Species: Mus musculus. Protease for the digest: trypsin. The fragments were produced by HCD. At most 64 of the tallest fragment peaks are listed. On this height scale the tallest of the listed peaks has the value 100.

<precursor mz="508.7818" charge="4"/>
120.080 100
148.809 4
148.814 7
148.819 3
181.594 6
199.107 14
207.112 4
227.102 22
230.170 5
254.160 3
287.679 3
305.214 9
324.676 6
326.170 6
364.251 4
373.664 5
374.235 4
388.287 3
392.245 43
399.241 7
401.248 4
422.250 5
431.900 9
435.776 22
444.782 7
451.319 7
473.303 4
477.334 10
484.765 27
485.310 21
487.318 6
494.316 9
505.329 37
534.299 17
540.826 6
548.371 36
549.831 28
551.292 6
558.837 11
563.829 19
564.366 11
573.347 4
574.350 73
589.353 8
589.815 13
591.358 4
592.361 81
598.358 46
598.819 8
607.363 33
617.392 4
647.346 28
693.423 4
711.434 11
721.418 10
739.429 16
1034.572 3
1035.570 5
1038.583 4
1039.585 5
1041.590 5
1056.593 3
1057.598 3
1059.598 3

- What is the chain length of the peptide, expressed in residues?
  12 residues long.

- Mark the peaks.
  451.319 is y(1) +K[TMTpro]; 548.371 is y(2) +P; 484.765 is y(5)^2 +PRS[Phospho]; 534.299 is y(6)^2 +V; 598.819 is y(7)^2 +E; 647.346 is y(8)^2 +P; 431.900 is y(8)^3; 392.245 is b(1) +[TMTpro]-S; 505.329 is b(2) +I; 592.361 is b(3) +S; 739.429 is b(4) +F; 617.392 is y(3)-H3PO4; 435.776 is y(5)-H3PO4^2; 485.310 is y(6)-H3PO4^2; 549.831 is y(7)-H3PO4^2; 589.815 is y(7)-H2O^2; 598.358 is y(8)-H3PO4^2; 487.318 is b(2)-H2O; 574.350 is b(3)-H2O; 721.418 is b(4)-H2O; 364.251 is a(1); 477.334 is a(2); 564.366 is a(3); 711.434 is a(4); 199.107 is internal PE-CO; 227.102 is internal PE; 254.160 is internal PR; 326.170 is internal PEV; 120.080 is Imm-F; 305.214 is tag ion

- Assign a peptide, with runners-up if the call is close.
  [TMTpro]-SISFPEVPRS[Phospho]PK[TMTpro]
Est. probability: 99%

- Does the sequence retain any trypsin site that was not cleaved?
  Missed sites: 1, after R9.

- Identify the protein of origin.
  Supervillin (Svil, Q8K4L3), residues 218 to 229.

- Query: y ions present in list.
  y1, y2, y5, y6, y7 and y8.

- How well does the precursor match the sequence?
  Since the calculated m/z is 508.7836, the error works out to -3.5 ppm.